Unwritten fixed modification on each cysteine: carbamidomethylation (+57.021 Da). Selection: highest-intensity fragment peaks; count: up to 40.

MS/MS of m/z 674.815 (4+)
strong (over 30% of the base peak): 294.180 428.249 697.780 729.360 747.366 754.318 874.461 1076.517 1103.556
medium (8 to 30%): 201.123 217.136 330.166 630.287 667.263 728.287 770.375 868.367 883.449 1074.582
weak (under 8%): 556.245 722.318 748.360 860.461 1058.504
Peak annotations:
294.180,y2 +FK
556.245,y4 +M[Oxidation]D
728.287,y6 +GD
697.780,y12²⁺
754.318,y13²⁺ +L
868.367,y15²⁺ +DI
747.366,b7
860.461,b8 +L
1076.517,b10 +TD
722.318,y13-CH4SO²⁺
630.287,b6-H2O
729.360,b7-H2O
1058.504,b10-H2O
330.166,internal LTD
Possible sequences:
1) EGDKFAVLTDILGDEDHLGDM[Oxidation]DFK | good
Modifications: oxidation on M21
Formula: C117H178N28O43S
Monoisotopic mass: 2695.2323 Da
Intensity explained: 64%
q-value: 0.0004
Protein: Polyribonucleotide nucleotidyltransferase (pnp, Q88DW0)
Organism: Pseudomonas putida
Order not fixed by the main ion series: E1-V7, G13-L18, G19-D20, M21-D22, F23-K24

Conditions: In terms of species, the sample is from Pseudomonas putida KT2440. Experimental condition: strain: PaW85 (KT2440 isogenic); material: whole cells; genotype: truA deletion; medium: M9 glucose + casamino acids; time: mid-log phase. The protease here was trypsin. Instrument used: LTQ Orbitrap XL.